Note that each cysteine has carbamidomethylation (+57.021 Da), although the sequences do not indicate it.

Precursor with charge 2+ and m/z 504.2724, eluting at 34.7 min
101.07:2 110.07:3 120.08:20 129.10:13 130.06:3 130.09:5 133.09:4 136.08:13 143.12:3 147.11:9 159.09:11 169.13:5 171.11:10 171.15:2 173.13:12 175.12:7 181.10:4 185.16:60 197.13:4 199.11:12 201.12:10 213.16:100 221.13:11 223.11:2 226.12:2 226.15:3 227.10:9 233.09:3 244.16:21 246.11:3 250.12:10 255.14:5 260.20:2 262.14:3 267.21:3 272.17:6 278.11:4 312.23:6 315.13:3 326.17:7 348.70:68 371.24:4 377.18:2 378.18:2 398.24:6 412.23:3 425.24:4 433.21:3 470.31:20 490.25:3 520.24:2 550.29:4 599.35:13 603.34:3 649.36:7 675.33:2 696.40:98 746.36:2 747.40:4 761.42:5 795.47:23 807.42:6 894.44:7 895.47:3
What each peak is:
mz,ion
147.11,y1
262.14,y2
490.25,y4
807.42,y7
201.12,b2
129.10,y1-H2O
130.09,y1-NH3
173.13,a2
120.08,immonium F
Best hit: LSGFIDIDK - 0.85; or LSGFLDIDK - 0.05
The I/L forms fit the peaks equally well.
Modifications: none | Share of listed intensity explained: 12% | Bond coverage: 4 of 8 | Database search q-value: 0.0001 | Order not fixed by the main ion series: L1-S2, G3-I5, D6-I7

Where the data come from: The sample was prepared from Arabidopsis thaliana. Digest: trypsin. Precursors were fragmented using HCD; instrument: LTQ.